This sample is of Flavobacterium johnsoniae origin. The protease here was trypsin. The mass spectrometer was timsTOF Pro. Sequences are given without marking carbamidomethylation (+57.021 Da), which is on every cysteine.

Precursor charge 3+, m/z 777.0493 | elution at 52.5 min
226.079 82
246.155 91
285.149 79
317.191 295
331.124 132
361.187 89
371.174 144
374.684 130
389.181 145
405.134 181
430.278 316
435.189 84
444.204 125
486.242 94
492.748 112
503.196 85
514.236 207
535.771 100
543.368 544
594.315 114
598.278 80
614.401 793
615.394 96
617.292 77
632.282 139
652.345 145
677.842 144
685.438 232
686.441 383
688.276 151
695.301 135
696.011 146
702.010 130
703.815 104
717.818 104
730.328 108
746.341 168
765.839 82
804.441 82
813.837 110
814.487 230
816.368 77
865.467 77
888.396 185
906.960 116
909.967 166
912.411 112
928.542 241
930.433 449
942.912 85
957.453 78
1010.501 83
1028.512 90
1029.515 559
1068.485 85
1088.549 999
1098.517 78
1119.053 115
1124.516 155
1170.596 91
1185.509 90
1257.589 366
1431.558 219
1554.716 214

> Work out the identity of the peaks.
246.155: y2
317.191: y3
331.124: int. SGAD
389.181: int. PGFS
430.278: y4
503.196: int. VCNE
514.236: b5
535.771: y10-H2O²⁺
543.368: y5
594.315: y11²⁺
614.401: y6
677.842: y13-H2O²⁺
685.438: y7
814.487: y8
1010.501: y20²⁺
1088.549: y10
1124.516: b12-H2O
1170.596: y11-NH3

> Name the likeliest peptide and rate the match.
(pyro)-QTPGFSGADIANVCNEAALIAAR, probability 99%